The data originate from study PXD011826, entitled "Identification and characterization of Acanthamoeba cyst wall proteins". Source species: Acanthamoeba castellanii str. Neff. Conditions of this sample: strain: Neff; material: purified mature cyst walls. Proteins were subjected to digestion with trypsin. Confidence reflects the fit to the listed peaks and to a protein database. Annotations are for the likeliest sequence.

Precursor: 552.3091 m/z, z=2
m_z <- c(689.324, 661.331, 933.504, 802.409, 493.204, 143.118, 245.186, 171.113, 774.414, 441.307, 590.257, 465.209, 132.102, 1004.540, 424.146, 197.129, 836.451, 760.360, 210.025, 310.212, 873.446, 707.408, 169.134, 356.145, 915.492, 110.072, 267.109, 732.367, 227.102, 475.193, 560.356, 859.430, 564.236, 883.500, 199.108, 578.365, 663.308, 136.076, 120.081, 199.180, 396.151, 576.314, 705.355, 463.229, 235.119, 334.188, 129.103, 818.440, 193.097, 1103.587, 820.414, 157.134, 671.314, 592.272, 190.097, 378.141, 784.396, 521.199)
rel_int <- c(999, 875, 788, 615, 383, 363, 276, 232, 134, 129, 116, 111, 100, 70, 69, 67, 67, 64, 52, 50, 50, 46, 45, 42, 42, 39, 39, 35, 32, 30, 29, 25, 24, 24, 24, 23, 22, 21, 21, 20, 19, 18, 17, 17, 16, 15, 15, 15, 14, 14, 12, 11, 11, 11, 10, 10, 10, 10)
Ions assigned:
m/z 132.102: y1
m/z 245.186: y2
m/z 441.307: y4
m/z 578.365: y5
m/z 707.408: y6
m/z 836.451: y7
m/z 933.504: y8
m/z 1004.540: y9
m/z 171.113: b2
m/z 663.308: b6
m/z 760.360: b7
m/z 859.430: b8
m/z 818.440: y7-H2O
m/z 915.492: y8-H2O
m/z 143.118: a2
m/z 732.367: a7
m/z 310.212: internal PVI
m/z 334.188: internal HPV
m/z 356.145: internal PEE
m/z 378.141: internal EEH-H2O
m/z 396.151: internal EEH
m/z 463.229: internal EHPV
m/z 493.204: internal PEEH
m/z 590.257: internal PEEHP
m/z 689.324: internal PEEHPV
m/z 110.072: H immonium
Best hit: VAPEEHPVIL (prob. 0.50) or VAPEEHPVLL (prob. 0.50)
Mass alone cannot separate the I and L versions.